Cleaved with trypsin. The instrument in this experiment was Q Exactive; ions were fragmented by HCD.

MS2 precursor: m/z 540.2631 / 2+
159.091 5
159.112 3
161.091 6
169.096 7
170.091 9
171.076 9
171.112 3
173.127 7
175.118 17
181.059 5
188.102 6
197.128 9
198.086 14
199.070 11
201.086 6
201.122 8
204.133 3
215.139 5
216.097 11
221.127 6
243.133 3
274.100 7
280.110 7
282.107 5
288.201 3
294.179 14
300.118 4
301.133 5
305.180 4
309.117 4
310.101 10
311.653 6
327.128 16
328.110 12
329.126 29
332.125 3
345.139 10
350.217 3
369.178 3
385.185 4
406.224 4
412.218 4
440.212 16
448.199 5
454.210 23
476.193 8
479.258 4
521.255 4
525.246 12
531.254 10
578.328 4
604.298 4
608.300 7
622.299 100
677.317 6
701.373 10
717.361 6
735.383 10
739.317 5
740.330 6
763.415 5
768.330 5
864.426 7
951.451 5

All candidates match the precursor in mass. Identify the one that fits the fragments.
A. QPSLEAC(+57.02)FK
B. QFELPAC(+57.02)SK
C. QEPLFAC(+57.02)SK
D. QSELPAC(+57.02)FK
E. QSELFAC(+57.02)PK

Which one? D, QSELPAC(+57.02)FK.

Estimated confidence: 99%
Fragment matches:
294.179: y2
454.210: y3
525.246: y4
622.299: y5
311.653: y5²⁺
735.383: y6
864.426: y7
951.451: y8
216.097: b2
345.139: b3
198.086: b2-H2O
199.070: b2-NH3
327.128: b3-H2O
328.110: b3-NH3
440.212: b4-H2O
608.300: b6-H2O
768.330: b7-H2O
188.102: a2
531.254: parent-H2O²⁺
169.096: PA internal
215.139: EL-CO internal
243.133: EL internal
329.126: PAC(+57.02) internal
476.193: PAC(+57.02)F internal